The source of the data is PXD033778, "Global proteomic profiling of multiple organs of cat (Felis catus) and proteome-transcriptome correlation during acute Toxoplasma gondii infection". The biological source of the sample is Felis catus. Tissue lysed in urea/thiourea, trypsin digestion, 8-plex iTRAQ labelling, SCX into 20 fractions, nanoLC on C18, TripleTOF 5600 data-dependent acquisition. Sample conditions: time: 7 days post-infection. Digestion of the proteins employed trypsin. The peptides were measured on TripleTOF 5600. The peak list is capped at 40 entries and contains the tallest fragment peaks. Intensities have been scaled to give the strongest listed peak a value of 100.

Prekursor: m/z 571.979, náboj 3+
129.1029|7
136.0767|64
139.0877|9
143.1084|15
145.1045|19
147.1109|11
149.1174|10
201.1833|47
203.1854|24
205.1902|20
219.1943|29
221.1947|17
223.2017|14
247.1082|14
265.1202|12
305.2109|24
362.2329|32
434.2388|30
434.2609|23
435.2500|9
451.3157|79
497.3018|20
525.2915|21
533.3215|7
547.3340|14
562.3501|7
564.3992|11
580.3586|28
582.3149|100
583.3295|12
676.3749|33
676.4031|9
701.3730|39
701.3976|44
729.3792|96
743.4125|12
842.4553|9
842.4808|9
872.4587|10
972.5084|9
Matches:
1. [iTRAQ8plex]-GYGFIEYEK[iTRAQ8plex] (confident, 99%)
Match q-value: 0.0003
Protein match: Poly(U)-binding-splicing factor PUF60 (PUF60, A0ABI7VSR7)
Position in protein: 382-390
Observed mass: 1712.915 Da
Residues whose order the peaks leave open: none
Ions assigned:
136.0767	immonium Y
305.2109	tag ion
362.2329	b1
451.3157	y1
497.3018	a2
525.2915	b2
562.3501	y2-H2O
580.3586	y2
582.3149	b3
729.3792	b4
743.4125	y3
842.4808	b5
872.4587	y4